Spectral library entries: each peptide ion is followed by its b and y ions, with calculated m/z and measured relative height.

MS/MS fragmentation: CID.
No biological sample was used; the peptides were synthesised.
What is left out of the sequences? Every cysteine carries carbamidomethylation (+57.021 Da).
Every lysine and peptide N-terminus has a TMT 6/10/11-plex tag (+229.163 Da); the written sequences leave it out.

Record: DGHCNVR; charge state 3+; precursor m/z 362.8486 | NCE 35
175.119  11 = y1 | 194.619  11 = y3(2+) | 270.142  58 = b3(2+) |
274.187  26 = y2 | 343.164  21 = y5(2+) | 345.197  74 = b1 |
350.158  16 = b4(2+) | 371.674  53 = y6(2+) | 388.230  37 = y3 |
402.219  37 = b2 | 407.179  16 = b5(2+) | 456.713  16 = b6(2+) |
539.278  26 = b3 | 548.261  100 = y4

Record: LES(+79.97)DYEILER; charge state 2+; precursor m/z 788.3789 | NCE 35
304.162  3 = y2 | 330.190  1 = y5(2+) | 343.254  14 = b1 |
417.246  15 = y3 | 469.235  2 = y7(2+) | 472.297  33 = b2 |
530.330  42 = y4 | 617.255  7 = y9(2+) | 639.295  6 = b3 |
659.372  16 = y5 | 754.322  46 = b4 | 822.436  100 = y6 |
917.385  16 = b5 | 937.463  45 = y7 | 1046.428  30 = b6 |
1104.461  14 = y8 | 1159.512  15 = b7 | 1233.504  6 = y9 |
1272.596  9 = b8 | 1401.639  13 = b9

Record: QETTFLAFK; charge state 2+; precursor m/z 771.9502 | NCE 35
358.229  6 = b1 | 376.276  16 = y1 | 478.294  3 = y6(2+) |
487.271  12 = b2 | 523.344  13 = y2 | 528.818  1 = y7(2+) |
588.319  8 = b3 | 593.339  1 = y8(2+) | 594.381  15 = y3 |
689.367  10 = b4 | 707.465  100 = y4 | 836.435  14 = b5 |
854.534  9 = y5 | 949.519  12 = b6 | 955.581  9 = y6 |
1020.556  19 = b7 | 1056.629  14 = y7 | 1167.625  9 = b8 |
1185.672  13 = y8